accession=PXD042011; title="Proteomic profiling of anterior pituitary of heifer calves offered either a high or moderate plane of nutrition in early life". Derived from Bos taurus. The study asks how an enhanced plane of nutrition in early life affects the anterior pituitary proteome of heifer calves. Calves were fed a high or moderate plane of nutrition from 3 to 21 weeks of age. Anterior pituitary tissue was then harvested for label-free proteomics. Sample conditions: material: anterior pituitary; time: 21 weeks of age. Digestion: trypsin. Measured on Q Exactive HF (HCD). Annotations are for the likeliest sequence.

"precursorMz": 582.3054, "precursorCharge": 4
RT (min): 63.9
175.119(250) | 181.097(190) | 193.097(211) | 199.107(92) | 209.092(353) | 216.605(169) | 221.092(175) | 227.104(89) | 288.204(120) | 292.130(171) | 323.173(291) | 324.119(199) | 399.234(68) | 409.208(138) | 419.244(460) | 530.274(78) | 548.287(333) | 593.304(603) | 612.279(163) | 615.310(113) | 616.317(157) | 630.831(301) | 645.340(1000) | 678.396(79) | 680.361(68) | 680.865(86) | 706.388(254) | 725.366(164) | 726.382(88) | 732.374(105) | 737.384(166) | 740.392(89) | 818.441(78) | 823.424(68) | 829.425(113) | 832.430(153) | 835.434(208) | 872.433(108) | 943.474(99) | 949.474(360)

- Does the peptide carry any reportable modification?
  No, there is none to report.

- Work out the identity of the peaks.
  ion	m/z
y1+	175.119
y2+	288.204
y3+	419.244
y4+	548.287
y5+	645.340
y5++	323.173
y6+	732.374
y7+	829.425
y10++	630.831
y11++	680.361
y12++	737.384
b2+	227.104
y4-H2O+	530.274
b2-H2O+	209.092
b3-H2O+	324.119
b5-H2O+	593.304
b6-H2O+	706.388
b7-H2O+	835.434
b8-H2O+	949.474
b12-H2O++	740.392
b14-H2O++	832.430
a2+	199.107
internal RLE	399.234
y11++ isotope	680.865

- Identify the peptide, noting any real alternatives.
  EPDLRLENVQRFPSPEMIR
Estimated probability: 99%
Alternatives: nothing close

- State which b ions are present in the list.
  b2.

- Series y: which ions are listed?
  y1, y2, y3, y4, y5, y6, y7, y10, y11 and y12.